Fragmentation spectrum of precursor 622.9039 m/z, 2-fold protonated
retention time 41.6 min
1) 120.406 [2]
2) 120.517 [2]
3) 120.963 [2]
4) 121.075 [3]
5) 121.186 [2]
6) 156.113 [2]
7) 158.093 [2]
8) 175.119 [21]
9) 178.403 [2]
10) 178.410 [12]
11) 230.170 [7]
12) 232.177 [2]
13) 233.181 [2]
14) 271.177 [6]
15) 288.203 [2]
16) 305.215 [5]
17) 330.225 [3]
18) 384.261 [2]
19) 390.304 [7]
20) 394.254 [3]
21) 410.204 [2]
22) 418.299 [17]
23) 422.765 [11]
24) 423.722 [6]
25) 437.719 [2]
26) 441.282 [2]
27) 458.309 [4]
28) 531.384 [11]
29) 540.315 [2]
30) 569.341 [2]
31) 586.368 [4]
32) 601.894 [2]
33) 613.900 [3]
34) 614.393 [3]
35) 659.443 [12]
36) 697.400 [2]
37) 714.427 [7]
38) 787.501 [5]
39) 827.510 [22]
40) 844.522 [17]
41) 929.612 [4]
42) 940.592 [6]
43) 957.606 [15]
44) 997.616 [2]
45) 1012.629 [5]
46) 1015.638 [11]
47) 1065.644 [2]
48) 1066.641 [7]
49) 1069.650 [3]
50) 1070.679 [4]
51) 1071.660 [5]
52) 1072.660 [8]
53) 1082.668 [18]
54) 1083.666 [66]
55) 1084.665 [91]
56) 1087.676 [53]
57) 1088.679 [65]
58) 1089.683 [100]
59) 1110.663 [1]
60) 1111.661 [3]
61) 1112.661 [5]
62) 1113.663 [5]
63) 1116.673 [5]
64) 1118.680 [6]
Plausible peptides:
  (+304.21)-IIQQGLIR [99%]
Elemental formula: C50[13C]7H102N14[15N]2O14 | Monoisotopic mass: 1243.7937 Da | Matched intensity: 25%
Peak assignments:
- y1-NH3, 158.093
- y1, 175.119
- y2-NH3, 271.177
- y2, 288.203
- intact tag, 305.215
- y3-NH3, 384.261
- a1, 390.304
- b1, 418.299
- y4-NH3, 441.282
- y4, 458.309
- b2, 531.384
- y5-NH3, 569.341
- y5, 586.368
- prec-H2O++, 613.900
- prec-NH3++, 614.393
- b3, 659.443
- y6-NH3, 697.400
- y6, 714.427
- b4, 787.501
- y7, 827.510
- b5, 844.522
- a6, 929.612
- b6, 957.606

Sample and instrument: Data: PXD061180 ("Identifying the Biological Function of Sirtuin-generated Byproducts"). Sample organism: Homo sapiens. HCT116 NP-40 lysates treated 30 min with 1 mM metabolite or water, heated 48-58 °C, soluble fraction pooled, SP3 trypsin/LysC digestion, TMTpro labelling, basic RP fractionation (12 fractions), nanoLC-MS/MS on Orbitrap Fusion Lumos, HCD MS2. Recorded for this sample: strain: HCT116; material: cell lysate; extract: soluble fraction after 48-58 °C heat gradient; multiplexed treatments: water control, O-acetyl-ADP-ribose, ADP-ribose, nicotinamide, NAD, AMP (1 mM each). Proteolysis: trypsin. The peptide ions were fragmented by HCD; the mass spectrometer was Orbitrap Fusion Lumos.